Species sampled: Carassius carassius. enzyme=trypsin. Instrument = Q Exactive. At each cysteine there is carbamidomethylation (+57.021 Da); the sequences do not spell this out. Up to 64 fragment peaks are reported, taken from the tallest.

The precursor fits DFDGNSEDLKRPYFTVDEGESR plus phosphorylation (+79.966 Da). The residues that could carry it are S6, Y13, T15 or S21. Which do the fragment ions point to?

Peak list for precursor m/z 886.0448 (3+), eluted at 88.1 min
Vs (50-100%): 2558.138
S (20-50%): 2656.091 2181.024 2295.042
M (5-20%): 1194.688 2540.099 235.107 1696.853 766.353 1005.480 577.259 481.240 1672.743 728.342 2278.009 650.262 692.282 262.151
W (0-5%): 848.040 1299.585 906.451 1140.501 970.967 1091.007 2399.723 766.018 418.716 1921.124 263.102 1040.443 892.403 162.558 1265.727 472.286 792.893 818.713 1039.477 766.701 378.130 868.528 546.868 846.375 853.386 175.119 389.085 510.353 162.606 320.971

DFDGNS(+79.97)EDLKRPYFTVDEGESR, modified at S6. The site that agrees with y_12^2 at 728.342, y_11 at 1299.585 and y_14 at 1696.853 is S6 and not Y13. y_12^2 at 728.342, y_11 at 1299.585 and y_14 at 1696.853 can be explained by S6 but not by T15. Ion evidence (y_5 at 577.259, y_12^2 at 728.342 and y_14 at 1696.853) fits S6, not S21.

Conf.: very high, 99%
Labelled peaks: {"175.119": "y_1", "235.107": "a_2", "262.151": "y_2", "263.102": "b_2", "378.130": "b_3", "577.259": "y_5", "692.282": "y_6", "728.342": "y_12^2", "853.386": "parent-H3PO4^3", "892.403": "y_8", "906.451": "y_15^2", "970.967": "y_16^2", "1005.480": "y_17-H3PO4^2", "1039.477": "y_9", "1040.443": "b_17^2", "1091.007": "y_19-H3PO4^2", "1299.585": "y_11", "1696.853": "y_14", "2181.024": "y_19-H3PO4"}